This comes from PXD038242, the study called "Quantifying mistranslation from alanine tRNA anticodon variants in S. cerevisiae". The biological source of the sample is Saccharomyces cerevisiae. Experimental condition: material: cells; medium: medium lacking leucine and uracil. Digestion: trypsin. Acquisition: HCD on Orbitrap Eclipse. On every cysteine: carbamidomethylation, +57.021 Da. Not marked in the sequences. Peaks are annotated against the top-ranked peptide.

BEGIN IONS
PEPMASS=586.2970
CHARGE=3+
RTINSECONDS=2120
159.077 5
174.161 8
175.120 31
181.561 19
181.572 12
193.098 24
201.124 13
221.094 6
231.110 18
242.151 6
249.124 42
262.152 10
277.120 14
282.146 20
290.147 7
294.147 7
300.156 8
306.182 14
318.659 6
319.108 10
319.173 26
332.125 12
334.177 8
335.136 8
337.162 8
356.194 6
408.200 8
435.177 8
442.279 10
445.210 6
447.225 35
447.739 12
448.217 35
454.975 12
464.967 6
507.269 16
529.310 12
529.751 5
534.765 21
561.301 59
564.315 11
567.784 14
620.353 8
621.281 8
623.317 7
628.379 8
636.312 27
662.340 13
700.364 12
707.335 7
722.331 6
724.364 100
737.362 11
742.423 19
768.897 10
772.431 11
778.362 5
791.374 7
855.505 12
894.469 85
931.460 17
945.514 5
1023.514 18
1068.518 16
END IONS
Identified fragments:
m/z 175.120: y1 +R
m/z 931.460: y8
m/z 1068.518: y9 +H
m/z 534.765: y9 2+
m/z 662.340: y12 2+ +AAI
m/z 768.897: y14 2+ +NV
m/z 221.094: b2 +GY
m/z 335.136: b3 +N
m/z 193.098: a2
What it could be:
  GYNVAAIHGDLSQQQR (confidence 75%)